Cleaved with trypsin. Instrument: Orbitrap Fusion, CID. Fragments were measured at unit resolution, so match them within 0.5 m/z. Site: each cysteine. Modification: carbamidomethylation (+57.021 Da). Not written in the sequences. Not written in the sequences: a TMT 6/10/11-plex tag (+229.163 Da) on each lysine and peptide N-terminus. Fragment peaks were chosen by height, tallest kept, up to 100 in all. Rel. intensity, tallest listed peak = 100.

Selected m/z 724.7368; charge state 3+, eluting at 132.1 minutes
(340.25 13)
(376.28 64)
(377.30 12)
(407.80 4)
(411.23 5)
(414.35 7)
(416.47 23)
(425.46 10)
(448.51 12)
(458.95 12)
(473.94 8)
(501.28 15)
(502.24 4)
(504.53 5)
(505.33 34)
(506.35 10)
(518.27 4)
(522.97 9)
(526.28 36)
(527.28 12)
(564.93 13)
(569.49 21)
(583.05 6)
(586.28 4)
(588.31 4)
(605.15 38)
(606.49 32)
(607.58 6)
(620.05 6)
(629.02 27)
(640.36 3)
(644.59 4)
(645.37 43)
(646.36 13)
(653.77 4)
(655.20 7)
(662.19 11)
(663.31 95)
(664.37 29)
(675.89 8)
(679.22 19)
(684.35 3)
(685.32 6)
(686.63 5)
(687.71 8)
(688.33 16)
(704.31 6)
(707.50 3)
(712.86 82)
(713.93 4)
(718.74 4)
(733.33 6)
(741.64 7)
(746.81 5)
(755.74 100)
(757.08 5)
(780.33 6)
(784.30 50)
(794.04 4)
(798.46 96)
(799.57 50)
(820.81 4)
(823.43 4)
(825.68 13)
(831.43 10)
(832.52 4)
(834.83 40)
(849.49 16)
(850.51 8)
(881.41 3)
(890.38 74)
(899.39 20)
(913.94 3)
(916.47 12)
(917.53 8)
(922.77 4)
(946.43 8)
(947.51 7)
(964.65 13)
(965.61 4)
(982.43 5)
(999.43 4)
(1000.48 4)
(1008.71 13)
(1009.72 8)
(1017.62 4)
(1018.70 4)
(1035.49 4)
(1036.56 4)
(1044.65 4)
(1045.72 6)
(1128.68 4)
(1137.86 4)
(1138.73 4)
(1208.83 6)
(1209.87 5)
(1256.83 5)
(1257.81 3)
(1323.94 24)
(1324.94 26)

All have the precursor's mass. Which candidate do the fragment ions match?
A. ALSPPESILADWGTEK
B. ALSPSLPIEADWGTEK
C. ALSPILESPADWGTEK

The answer is B, ALSPSLPIEADWGTEK.

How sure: firm
Explained peaks:
- b12++, 755.74
- b6, 798.46
- y4, 663.31
- y1, 376.28
- b13++, 784.30
- b6 M+1, 799.57
- y4-H2O, 645.37
- b14++, 834.83
- b10++, 605.15
- y2, 505.33
- y3, 606.49
- y4 M+1, 664.37
- b9++, 569.49
- b15++, 899.39
- y10++, 688.33
- y5, 849.49
- b3, 501.28
- b8, 1008.71
- b14-H2O++, 825.68
- y1 M+1, 377.30
- b7++, 448.51
- b11++, 662.19
- y5++, 425.46
- y2 M+1, 506.35
- y5-H2O, 831.43
- y6-H2O, 946.43
- y5 M+1, 850.51
- b8 M+1, 1009.72
- b2, 414.35
- b5, 685.32
- y3 M+1, 607.58
- b10, 1208.83
- b10 M+1, 1209.87
- y7, 1035.49
- b3 M+1, 502.24
- y3-H2O, 588.31